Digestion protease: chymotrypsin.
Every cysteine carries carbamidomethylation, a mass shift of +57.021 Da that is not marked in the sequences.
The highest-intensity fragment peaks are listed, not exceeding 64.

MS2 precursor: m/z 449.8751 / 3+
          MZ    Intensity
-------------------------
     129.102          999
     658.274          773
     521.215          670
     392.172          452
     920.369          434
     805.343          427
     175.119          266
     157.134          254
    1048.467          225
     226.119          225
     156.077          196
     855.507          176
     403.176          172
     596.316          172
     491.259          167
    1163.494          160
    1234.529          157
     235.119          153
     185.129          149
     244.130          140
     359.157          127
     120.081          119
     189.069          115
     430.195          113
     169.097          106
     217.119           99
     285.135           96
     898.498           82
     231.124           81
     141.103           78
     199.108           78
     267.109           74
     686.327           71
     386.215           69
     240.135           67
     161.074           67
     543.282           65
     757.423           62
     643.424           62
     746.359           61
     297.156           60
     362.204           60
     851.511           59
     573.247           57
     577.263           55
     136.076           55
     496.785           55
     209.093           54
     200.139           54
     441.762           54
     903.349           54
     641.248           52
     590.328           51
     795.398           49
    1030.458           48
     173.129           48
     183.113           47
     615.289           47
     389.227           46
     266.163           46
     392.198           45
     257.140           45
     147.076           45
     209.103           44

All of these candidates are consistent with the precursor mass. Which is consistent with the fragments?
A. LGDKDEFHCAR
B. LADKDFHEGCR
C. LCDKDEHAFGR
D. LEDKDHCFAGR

LADKDFHEGCR, candidate B. Matched b and y ions: 2 for A, 12 for B, 2 for C and 2 for D.

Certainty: firm
Annotation: imm F at 120.081, a2 at 157.134, y1 at 175.119, b2 at 185.129, internal DK at 244.130, internal FH-CO at 257.140, internal HE at 267.109, internal FH at 285.135, internal DKD at 359.157, y3 at 392.172, y6^2 at 403.176, internal ADKD at 430.195, y4 at 521.215, b5 at 543.282, y9-H2O^2 at 573.247, y5-NH3 at 641.248, y5 at 658.274, y6 at 805.343, y7-NH3 at 903.349, y7 at 920.369, y8-H2O at 1030.458, y8 at 1048.467, y9 at 1163.494, y10 at 1234.529